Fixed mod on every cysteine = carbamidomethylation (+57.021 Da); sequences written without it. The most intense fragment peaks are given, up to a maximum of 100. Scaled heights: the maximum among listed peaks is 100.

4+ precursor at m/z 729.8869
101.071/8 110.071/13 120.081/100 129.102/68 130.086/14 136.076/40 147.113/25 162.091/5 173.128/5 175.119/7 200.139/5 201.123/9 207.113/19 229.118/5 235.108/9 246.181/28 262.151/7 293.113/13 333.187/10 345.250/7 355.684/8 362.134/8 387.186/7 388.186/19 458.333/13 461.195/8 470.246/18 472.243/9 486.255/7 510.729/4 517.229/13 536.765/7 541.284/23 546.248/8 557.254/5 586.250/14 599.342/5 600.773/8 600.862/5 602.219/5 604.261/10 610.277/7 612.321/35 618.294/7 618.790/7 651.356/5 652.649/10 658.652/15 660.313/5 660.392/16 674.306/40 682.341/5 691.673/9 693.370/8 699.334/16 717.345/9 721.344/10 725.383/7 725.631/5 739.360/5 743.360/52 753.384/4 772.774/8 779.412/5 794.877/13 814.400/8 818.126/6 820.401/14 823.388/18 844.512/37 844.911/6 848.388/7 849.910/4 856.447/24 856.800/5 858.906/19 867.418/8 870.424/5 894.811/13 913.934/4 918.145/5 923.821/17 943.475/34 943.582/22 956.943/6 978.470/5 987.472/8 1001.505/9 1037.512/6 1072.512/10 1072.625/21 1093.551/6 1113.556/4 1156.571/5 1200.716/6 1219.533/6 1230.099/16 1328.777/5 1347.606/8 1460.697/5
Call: FSDDHYRVAGAQIQGAKEVLASDLVVK
Chance of being right: 99%
Modifications: none; Molecular formula: C129H206N36O41; Calculated mass: 2915.5141 Da; Error: +1.5 ppm; Explained intensity: 58%; Cleavages seen: 22 of 26; Precursor neutral mass: 2915.518 Da
Peak assignments: {"y(1)": 147.113, "y(2)": 246.181, "y(3)": 345.250, "y(3)^2+": 173.128, "y(4)": 458.333, "y(6)": 660.392, "y(8)": 844.512, "y(9)": 943.582, "y(10)": 1072.625, "y(11)": 1200.716, "y(11)^2+": 600.862, "y(13)": 1328.777, "y(23)^3+": 818.126, "y(25)^3+": 894.811, "y(26)^3+": 923.821, "b(2)": 235.108, "b(5)": 602.219, "b(7)^2+": 461.195, "b(8)^2+": 510.729, "b(9)^2+": 546.248, "b(11)^2+": 610.277, "b(12)": 1347.606, "b(12)^2+": 674.306, "b(13)": 1460.697, "b(14)^2+": 794.877, "b(15)^2+": 823.388, "b(16)^2+": 858.906, "b(18)^2+": 987.472, "b(18)^3+": 658.652, "b(19)^3+": 691.673, "b(20)^2+": 1093.551, "b(23)^2+": 1230.099, "b(23)^3+": 820.401, "y(1)-H2O": 129.102, "y(1)-NH3": 130.086, "b(18)-H2O^2+": 978.470, "a(2)": 207.113, "p-H2O^4+": 725.383, "p-NH3^4+": 725.631, "internal AK": 200.139, "internal EV-CO": 201.123, "internal EV": 229.118, "internal LASD": 387.186, "imm(Q)": 101.071, "imm(H)": 110.071, "imm(F)": 120.081, "imm(Y)": 136.076}

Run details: Organism: Homo sapiens. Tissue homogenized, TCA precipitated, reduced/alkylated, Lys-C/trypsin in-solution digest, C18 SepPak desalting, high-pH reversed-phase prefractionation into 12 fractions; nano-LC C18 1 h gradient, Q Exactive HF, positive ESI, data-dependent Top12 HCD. Digestion enzyme: trypsin. Fragmentation | HCD.